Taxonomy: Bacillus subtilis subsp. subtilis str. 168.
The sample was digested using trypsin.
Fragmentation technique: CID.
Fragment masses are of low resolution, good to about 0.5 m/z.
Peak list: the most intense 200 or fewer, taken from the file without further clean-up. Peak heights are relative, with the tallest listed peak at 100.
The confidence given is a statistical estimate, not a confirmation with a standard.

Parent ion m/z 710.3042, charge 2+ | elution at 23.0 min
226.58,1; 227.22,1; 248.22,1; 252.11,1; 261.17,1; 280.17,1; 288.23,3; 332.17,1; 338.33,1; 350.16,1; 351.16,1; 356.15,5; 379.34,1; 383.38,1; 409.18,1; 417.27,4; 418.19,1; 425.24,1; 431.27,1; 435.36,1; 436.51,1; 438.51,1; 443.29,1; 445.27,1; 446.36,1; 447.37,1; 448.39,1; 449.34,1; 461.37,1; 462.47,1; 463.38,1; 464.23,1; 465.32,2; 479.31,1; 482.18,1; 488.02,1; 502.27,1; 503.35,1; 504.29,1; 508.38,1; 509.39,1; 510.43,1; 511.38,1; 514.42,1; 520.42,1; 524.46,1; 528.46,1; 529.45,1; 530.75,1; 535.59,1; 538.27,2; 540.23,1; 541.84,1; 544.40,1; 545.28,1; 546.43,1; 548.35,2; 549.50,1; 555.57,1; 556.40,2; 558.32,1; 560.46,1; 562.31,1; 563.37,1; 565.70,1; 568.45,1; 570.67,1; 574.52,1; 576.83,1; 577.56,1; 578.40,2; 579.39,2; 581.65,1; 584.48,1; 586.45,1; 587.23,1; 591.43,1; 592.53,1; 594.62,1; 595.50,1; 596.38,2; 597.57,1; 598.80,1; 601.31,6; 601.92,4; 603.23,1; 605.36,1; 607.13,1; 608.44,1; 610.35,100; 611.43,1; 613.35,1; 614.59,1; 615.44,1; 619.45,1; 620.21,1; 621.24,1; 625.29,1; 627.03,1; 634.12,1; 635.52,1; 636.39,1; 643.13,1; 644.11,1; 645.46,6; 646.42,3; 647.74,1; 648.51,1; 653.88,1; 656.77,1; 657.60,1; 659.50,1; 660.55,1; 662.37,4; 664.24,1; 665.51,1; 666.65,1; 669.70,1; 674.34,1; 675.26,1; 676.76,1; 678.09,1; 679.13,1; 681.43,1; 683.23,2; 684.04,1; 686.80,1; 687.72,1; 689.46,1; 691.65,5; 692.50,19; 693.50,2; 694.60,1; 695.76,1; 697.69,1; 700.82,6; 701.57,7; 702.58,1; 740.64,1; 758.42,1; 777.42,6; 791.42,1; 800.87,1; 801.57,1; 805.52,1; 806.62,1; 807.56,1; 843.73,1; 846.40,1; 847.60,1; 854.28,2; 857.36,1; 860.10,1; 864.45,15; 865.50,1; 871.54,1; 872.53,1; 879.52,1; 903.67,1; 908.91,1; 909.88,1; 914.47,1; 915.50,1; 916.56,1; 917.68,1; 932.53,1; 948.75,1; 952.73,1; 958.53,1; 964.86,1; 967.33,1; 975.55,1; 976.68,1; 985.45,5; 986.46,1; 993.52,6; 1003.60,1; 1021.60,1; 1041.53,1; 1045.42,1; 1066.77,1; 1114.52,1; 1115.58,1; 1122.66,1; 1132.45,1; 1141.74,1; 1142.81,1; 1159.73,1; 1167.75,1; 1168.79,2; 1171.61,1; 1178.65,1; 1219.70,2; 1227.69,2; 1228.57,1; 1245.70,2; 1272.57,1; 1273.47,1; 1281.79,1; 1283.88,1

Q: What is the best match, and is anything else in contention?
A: EAPEESDNMEIR, confident, 99%

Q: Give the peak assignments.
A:
610.35,y10++
864.45,y7+
701.57,p-H2O++
601.31,y10-H2O++
645.46,y5-NH3+
993.52,y8+
777.42,y6+
985.45,b9-H2O+
417.27,y3+
662.37,y5+
646.42,y5-NH3+ isotope
288.23,y2+
1219.70,y10+
548.35,y4+
865.50,y7+ isotope
418.19,y3+ isotope
986.46,b9-H2O+ isotope

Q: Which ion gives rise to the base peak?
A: You are looking at y10++ at m/z 610.35, which corresponds to the last 10 residues (PEESDNMEIR), charge 2+.

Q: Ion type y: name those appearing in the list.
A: y2, y3, y4, y5, y6, y7, y8 and y10.